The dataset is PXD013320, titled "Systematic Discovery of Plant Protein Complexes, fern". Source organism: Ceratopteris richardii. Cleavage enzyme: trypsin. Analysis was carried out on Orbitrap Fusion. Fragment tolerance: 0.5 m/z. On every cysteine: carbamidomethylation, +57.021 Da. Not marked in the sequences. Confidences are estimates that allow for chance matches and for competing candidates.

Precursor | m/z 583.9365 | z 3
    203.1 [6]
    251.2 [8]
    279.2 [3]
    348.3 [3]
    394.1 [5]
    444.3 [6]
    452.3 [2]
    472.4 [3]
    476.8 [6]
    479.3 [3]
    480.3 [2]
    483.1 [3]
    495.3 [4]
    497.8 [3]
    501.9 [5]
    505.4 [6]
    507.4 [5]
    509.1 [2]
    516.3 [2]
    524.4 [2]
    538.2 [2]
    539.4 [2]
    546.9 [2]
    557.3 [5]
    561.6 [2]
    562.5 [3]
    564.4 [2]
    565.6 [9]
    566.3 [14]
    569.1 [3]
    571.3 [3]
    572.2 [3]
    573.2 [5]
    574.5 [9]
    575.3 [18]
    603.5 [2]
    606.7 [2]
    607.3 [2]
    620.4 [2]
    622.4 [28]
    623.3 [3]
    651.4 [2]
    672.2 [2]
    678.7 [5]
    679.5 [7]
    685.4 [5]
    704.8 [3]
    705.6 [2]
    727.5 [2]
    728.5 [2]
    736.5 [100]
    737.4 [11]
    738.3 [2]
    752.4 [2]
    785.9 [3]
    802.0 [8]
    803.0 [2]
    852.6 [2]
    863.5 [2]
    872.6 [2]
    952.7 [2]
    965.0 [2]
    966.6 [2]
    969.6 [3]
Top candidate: FMDILQDLHGEEM[Oxidation]R
Certainty: 0.99
Other possibilities: none
Monoisotopic mass: 1748.7862 Da | Precursor error: +0.8 ppm | Matched intensity: 48% | Bonds covered: 7 of 13 | Source protein: phosphoenolpyruvate carboxylase (KP509_20G053500, A0A8T2SG43) | Position in protein: 51-64 | Taxon: Ceratopteris richardii | Precursor neutral mass: 1748.788 Da
Annotation:
ion	m/z
y7^2	444.3
y8^2	501.9
y9^2	565.6
y10^2	622.4
y12^2	736.5
y13^2	802.0
b2	279.2
b3	394.1
b4	507.4
b5	620.4
a2	251.2